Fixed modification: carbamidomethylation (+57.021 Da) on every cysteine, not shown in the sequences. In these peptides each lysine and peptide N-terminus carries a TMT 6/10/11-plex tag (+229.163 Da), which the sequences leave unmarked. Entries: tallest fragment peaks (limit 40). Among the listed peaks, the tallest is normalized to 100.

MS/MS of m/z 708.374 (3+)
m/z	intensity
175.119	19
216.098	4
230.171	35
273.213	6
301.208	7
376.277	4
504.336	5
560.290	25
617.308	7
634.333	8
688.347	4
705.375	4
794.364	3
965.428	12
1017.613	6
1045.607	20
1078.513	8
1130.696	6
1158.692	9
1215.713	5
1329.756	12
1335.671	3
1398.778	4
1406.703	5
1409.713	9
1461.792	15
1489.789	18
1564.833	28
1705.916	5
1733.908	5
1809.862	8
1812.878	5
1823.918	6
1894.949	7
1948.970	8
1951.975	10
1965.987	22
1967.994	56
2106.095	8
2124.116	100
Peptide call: AGSDGAKIGNCPFSQR (secure, 99%)
Bond coverage: 11 of 15 | Observed mass: 2122.100 Da
Fragment annotation: whole tag at 230.171, b4 at 560.290, b7 at 1045.607, y1 at 175.119, b11 at 1489.789, a11 at 1461.792, b10 at 1329.756, y8 at 965.428, b8 at 1158.692, y5 at 634.333, y9 at 1078.513, b1 at 301.208, b5 at 617.308, a1 at 273.213, a7 at 1017.613, a8 at 1130.696, b13 at 1733.908, b9 at 1215.713, a13 at 1705.916, b6 at 688.347, y6 at 794.364

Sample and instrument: Origin (species): Homo sapiens. Conditions of this sample: strain: iPSC line with NKX2-1 GFP and SFTPC tdTomato reporters; material: iPSC-derived alveolar epithelial type 2 cells; genotype: doxycycline-inducible KRAS G12D in AAVS1; extract: whole proteome; tmt mix: doxycycline vs vehicle. Enzyme used for proteolysis: trypsin. Instrument used: Q Exactive HF-X. Where isotope peaks gave a fragment's charge, it was converted to its singly charged m/z.